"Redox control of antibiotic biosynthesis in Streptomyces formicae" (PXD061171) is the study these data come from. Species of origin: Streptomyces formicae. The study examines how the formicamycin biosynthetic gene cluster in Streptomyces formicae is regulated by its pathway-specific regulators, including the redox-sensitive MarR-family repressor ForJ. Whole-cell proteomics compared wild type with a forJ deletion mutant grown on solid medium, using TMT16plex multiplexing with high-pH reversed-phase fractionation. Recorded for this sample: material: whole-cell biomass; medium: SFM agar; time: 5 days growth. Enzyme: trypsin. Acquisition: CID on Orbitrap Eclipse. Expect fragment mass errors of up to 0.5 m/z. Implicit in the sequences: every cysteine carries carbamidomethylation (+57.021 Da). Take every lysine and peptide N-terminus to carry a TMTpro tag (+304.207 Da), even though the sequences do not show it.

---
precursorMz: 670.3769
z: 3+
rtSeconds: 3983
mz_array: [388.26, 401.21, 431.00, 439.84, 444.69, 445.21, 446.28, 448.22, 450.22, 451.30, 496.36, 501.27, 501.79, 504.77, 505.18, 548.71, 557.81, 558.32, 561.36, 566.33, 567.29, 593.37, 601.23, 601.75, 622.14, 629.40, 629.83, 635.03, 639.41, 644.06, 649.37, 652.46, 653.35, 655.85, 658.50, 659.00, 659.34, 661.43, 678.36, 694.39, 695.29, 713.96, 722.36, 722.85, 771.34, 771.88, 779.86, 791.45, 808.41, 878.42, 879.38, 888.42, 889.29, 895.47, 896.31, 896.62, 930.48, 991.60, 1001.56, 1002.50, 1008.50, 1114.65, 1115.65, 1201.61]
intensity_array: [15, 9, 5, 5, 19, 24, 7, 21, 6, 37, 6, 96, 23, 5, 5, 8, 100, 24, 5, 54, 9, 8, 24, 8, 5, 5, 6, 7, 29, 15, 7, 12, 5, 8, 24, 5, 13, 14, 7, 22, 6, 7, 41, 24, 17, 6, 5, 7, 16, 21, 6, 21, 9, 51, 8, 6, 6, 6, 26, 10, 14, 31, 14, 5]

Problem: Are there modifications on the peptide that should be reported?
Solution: Negative.

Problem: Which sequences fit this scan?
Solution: DGSGGPLLISNQDK [99%]

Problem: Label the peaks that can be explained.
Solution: 445.21 [b(7)++], 448.22 [y(5)++], 451.30 [y(1)], 501.27 [b(8)++], 504.77 [y(6)++], 557.81 [b(9)++], 561.36 [y(7)++], 566.33 [y(2)], 567.29 [y(2) 13C], 601.23 [b(10)++], 649.37 [b(11)-H2O++], 658.50 [b(11)++], 678.36 [b(5)], 694.39 [y(3)], 695.29 [y(3) 13C], 722.36 [b(12)++], 779.86 [b(13)++], 791.45 [y(4)-NH3], 808.41 [y(4)], 878.42 [y(5)-NH3], 879.38 [y(5)-NH3 13C], 888.42 [b(7)], 889.29 [b(7) 13C], 895.47 [y(5)], 896.31 [y(5) 13C], 991.60 [y(6)-NH3], 1001.56 [b(8)], 1002.50 [b(8) 13C], 1008.50 [y(6)], 1114.65 [b(9)], 1115.65 [b(9) 13C], 1201.61 [b(10)]